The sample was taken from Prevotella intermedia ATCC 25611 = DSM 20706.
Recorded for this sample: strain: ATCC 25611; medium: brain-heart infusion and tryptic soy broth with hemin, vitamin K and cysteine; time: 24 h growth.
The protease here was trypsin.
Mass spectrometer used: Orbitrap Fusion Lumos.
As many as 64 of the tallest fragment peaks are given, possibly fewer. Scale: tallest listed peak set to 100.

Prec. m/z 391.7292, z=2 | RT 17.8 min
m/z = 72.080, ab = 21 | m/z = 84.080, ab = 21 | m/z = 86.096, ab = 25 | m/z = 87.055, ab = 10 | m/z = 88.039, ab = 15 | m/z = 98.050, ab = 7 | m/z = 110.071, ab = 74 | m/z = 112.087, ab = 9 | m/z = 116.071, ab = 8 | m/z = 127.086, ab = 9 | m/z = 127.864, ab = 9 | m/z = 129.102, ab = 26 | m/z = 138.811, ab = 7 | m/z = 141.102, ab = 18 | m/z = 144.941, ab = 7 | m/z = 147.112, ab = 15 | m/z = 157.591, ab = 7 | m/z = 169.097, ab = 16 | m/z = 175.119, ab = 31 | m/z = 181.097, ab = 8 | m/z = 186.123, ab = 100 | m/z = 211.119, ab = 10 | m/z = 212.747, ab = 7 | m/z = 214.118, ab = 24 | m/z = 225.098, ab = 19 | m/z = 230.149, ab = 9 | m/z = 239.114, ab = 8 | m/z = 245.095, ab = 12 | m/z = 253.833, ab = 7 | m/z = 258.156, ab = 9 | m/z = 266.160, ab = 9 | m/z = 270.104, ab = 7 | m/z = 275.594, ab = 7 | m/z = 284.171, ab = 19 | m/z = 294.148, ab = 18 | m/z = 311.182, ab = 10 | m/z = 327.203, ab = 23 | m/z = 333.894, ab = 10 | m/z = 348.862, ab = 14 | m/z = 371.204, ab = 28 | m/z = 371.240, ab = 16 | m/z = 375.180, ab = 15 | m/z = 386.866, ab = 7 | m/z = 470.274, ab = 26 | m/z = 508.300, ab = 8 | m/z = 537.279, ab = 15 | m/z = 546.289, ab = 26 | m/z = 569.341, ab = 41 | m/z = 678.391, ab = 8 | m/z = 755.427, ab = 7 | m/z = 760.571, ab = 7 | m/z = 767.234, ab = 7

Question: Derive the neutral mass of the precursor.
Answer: In daltons, 781.444, from (m/z − 1.00728) × 2.

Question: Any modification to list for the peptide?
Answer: The answer is no.

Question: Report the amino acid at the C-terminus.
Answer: Residue: lysine (K).

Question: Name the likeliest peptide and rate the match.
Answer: {"NVVVSHK": "99%"}

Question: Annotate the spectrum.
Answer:
m/z 186.12: a(2)
m/z 110.07: imm H
m/z 569.34: y(5)
m/z 371.20: y(3)
m/z 129.10: y(1)-H2O
m/z 470.27: y(4)
m/z 214.12: b(2)
m/z 72.08: imm V
m/z 84.08: imm K-NH3
m/z 225.10: int SH
m/z 284.17: y(2)
m/z 147.11: y(1)
m/z 87.06: a(1)
m/z 266.16: y(2)-H2O

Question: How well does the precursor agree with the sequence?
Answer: Calculated m/z: 391.7296; error: -1.0 ppm.

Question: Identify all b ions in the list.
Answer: b2.

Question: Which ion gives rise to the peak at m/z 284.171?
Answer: The peak at m/z 284.171 is assigned to y(2), which represents the last 2 residues (HK), charge 1+.